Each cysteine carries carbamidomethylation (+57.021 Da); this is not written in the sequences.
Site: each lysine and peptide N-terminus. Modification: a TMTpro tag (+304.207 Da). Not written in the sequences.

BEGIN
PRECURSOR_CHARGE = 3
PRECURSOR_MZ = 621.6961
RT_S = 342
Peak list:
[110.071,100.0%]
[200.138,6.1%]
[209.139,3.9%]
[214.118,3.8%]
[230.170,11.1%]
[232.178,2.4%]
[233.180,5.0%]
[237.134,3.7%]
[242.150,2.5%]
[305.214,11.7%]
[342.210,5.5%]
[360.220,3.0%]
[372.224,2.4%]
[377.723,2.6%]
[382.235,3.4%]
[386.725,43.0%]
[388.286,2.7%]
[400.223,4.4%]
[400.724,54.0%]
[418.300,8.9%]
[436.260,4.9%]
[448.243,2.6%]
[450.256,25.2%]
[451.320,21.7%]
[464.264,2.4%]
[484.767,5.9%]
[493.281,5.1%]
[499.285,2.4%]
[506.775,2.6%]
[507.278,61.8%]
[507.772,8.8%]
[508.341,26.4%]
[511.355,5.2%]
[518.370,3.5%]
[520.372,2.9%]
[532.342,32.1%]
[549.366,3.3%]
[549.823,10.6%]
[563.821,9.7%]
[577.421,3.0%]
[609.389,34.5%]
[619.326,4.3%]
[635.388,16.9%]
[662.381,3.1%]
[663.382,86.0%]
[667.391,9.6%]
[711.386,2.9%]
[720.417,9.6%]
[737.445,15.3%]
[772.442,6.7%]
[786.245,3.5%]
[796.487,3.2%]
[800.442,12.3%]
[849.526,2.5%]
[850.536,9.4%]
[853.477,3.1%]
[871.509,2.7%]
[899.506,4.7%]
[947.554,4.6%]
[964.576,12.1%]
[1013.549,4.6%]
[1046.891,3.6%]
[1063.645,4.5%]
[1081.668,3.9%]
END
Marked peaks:
ion	m/z
y1 +K	451.32
y2 +G	508.34
y3 +T	609.39
y4 +Q	737.45
y5 +I	850.54
y6 +N	964.58
y7 +V	1063.65
b1 +L	418.30
b2 +N	532.34
b3 +M	663.38
b4 +H	800.44
b4++	400.72
b5 +V	899.51
b5++	450.26
b6 +N	1013.55
b6++	507.28
b7++ +I	563.82
y4-NH3	720.42
y4-H2O++	360.22
y6-NH3	947.55
a3	635.39
a4	772.44
a5	871.51
internal HV-CO	209.14
internal VN	214.12
internal HV	237.13
internal IQ	242.15
internal HVNI	464.26
immonium H	110.07
cleaved tag	305.21
Suggested sequence: LNMHVNIQTGK, probability 99%
Elemental formula: C69[13C]14H141N19[15N]4O22S
Precursor error: -1.5 ppm
Organism: Homo sapiens
Observed mass: 1862.066 Da
Order not shown by the fragments: none

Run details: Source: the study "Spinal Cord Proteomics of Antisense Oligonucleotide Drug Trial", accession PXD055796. The sample originates from Homo sapiens. Sample conditions: run type: fraction series; material: spinal cord tissue; extract: high-pH reversed-phase peptide fraction; fraction: 24. Protein cleavage by trypsin. Precursors were fragmented using HCD; instrument: Orbitrap Astral.